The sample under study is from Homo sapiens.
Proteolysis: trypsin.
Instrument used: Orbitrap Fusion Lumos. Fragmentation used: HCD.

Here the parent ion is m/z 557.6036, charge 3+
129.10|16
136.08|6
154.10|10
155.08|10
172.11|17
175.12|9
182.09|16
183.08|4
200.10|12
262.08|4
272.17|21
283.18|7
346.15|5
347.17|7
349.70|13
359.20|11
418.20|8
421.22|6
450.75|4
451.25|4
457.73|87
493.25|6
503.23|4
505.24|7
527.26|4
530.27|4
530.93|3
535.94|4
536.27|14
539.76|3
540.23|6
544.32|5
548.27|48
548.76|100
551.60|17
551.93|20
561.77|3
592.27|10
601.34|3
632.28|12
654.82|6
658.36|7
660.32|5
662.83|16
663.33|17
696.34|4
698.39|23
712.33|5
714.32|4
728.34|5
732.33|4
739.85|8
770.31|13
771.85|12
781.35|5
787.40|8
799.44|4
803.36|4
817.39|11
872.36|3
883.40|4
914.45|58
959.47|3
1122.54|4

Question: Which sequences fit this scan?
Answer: KSM(ox)SVYC(cam)TPNKPSR - 0.98

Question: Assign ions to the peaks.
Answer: {"175.12": "y1", "359.20": "y3", "601.34": "y5", "698.39": "y6", "349.70": "y6++", "799.44": "y7", "959.47": "y8", "1122.54": "y9", "561.77": "y9++", "654.82": "y11++", "728.34": "y12++", "771.85": "y13++", "712.33": "b6", "872.36": "b7", "696.34": "y12-CH4SO++", "739.85": "y13-CH4SO++", "536.27": "parent-CH4SO+++", "551.60": "parent-H2O+++", "551.93": "parent-NH3+++", "136.08": "immonium Y"}

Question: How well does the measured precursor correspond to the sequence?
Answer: Theoretical m/z 557.6045; mass error -1.6 ppm.

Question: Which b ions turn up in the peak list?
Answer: b6 and b7.

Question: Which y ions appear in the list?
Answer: y1, y3, y5, y6, y7, y8, y9, y11, y12 and y13.